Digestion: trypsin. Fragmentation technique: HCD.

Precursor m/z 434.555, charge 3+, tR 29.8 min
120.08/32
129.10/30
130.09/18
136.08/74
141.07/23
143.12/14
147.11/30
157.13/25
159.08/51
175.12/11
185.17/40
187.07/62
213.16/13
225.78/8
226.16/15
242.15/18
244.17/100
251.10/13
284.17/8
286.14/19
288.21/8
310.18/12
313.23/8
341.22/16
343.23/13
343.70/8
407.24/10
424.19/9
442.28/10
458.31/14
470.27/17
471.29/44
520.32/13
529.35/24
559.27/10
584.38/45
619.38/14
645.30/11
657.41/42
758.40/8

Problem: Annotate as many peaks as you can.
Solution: y1 +K 147.11, y2 +Y 310.18, y8++ 559.27, b4 470.27, b5++ +P 284.17, y1-H2O 129.10, y1-NH3 130.09, a2 157.13, a4 442.28, immonium F 120.08, immonium Y 136.08

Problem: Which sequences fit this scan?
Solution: AIREPFDYYK
Probability correct: 99%